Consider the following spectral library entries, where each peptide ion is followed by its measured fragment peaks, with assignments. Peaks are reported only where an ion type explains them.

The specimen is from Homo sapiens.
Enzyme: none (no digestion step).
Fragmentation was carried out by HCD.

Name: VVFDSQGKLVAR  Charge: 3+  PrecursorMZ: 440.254
101.071 | 7% "Q immonium"
120.081 | 100% "F immonium"
171.149 | 69% "a2"
175.119 | 23% "y1"
199.145 | 11% "b2"
235.108 | 29% "internal-FD-CO"
246.158 | 12% "y2"
263.103 | 31% "internal-FD"
345.225 | 17% "y3"
429.765 | 20% "y8^2"
458.309 | 34% "y4"
487.278 | 16% "y9^2"
560.815 | 13% "y10^2"
561.312 | 16% "y10^2 13C"
586.408 | 9% "y5"
643.423 | 75% "y6"
771.491 | 15% "y7"
858.522 | 37% "y8"
973.546 | 37% "y9"
1126.632 | 7% "b11-H2O"
ID confidence: confident

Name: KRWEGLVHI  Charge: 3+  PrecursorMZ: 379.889
102.055 | 4% "E immonium"
110.071 | 100% "H immonium"
112.087 | 3% "R-NH3 immonium"
132.102 | 6% "y1"
159.092 | 20% "W immonium"
237.135 | 7% "internal-VH"
251.151 | 6% "y2-H2O"
268.177 | 18% "b2-NH3"
269.161 | 29% "y2"
285.204 | 3% "b2"
320.664 | 3% "b5-NH3^2"
368.231 | 5% "y3"
385.719 | 3% "b6^2"
538.337 | 3% "y5"
640.319 | 10% "b5-NH3"
657.342 | 4% "b5"
742.434 | 10% "a6"
753.404 | 11% "b6-NH3"
770.431 | 11% "b6"
ID confidence: confident